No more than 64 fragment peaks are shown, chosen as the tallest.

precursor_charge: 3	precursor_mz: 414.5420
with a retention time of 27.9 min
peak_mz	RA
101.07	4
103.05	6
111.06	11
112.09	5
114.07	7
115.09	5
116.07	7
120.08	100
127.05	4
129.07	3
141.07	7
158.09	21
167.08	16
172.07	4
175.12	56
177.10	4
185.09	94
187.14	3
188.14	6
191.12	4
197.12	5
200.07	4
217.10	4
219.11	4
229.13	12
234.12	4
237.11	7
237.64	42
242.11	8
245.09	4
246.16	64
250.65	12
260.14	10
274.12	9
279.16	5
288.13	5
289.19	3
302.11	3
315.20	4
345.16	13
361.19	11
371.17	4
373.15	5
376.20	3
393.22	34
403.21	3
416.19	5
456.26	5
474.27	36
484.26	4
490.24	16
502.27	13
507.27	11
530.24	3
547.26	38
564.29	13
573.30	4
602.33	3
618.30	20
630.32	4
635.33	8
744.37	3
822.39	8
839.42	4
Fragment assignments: F immonium at 120.08; y2 at 246.16; y1 at 175.12; y5-NH3 at 547.26; y3 at 393.22; y1-NH3 at 158.09; y6-NH3 at 618.30; y4-NH3 at 490.24; y5 at 564.29; y2-NH3 at 229.13; y4 at 507.27; y8-NH3 at 822.39; y6 at 635.33; y3^2 at 197.12; R-NH3 immonium at 112.09; int FA-CO at 191.12; int FA at 219.11; int AG-CO at 101.07; y8 at 839.42; int GN at 172.07; int AG at 129.07; y3-NH3 at 376.20
Plausible peptides:
1. (cam)-ITMGFAGNFAR [more likely than not, 75%]
Precursor neutral mass: 1240.604 Da

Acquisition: This sample is of Equus caballus origin. Proteolytic enzyme: trypsin. Spectra from Q Exactive.